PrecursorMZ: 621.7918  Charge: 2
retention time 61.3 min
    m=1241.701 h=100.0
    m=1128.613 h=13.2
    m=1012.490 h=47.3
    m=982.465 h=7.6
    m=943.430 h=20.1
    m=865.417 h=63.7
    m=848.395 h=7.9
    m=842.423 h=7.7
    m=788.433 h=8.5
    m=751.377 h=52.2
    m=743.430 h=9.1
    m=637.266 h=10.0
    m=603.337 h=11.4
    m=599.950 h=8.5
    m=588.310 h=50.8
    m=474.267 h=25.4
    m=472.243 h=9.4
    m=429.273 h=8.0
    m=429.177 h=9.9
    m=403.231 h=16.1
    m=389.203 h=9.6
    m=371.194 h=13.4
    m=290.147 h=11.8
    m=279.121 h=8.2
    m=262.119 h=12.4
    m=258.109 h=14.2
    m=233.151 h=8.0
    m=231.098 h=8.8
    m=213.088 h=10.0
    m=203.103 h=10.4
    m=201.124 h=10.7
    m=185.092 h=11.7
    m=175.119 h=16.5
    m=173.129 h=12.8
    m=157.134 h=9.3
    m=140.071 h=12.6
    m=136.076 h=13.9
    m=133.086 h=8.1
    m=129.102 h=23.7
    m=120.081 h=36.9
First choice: ETFNYNAIDR [99%]
Mods: none | Formula: C54H79N15O19 | Calculated mass: 1241.5677 Da | Error: +1.1 ppm | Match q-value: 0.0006 | Source protein: Phosphatidylinositol 4-kinase type 2-beta (PI4K2B, Q8TCG2)
Fragment annotation:
    m=1241.701 h=100.0 ?
    m=1128.613 h=13.2 ?
    m=1012.490 h=47.3 y8
    m=982.465 h=7.6 ?
    m=943.430 h=20.1 ?
    m=865.417 h=63.7 y7
    m=848.395 h=7.9 y7-17
    m=842.423 h=7.7 ?
    m=788.433 h=8.5 ?
    m=751.377 h=52.2 y6
    m=743.430 h=9.1 ?
    m=637.266 h=10.0 b5-18
    m=603.337 h=11.4 ?
    m=599.950 h=8.5 ?
    m=588.310 h=50.8 y5
    m=474.267 h=25.4 y4
    m=472.243 h=9.4 ?
    m=429.273 h=8.0 ?
    m=429.177 h=9.9 ?
    m=403.231 h=16.1 y3
    m=389.203 h=9.6 ?
    m=371.194 h=13.4 ?
    m=290.147 h=11.8 y2
    m=279.121 h=8.2 ?
    m=262.119 h=12.4 internal FN
    m=258.109 h=14.2 ?
    m=233.151 h=8.0 ?
    m=231.098 h=8.8 b2
    m=213.088 h=10.0 b2-18
    m=203.103 h=10.4 a2
    m=201.124 h=10.7 ?
    m=185.092 h=11.7 ?
    m=175.119 h=16.5 y1
    m=173.129 h=12.8 ?
    m=157.134 h=9.3 ?
    m=140.071 h=12.6 ?
    m=136.076 h=13.9 Y immonium
    m=133.086 h=8.1 ?
    m=129.102 h=23.7 ?
    m=120.081 h=36.9 F immonium

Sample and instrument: Taxon: Homo sapiens. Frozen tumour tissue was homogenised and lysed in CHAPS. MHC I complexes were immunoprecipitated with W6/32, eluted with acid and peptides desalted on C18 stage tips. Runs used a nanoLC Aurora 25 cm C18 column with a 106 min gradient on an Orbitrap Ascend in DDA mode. Conditions of this sample: material: primary tumor tissue (colon); clinical group: colorectal adenocarcinoma; extract: HLA class I peptides (W6/32 immunoprecipitation). Enzyme field: none; sample not digested. The instrument used was Orbitrap Ascend.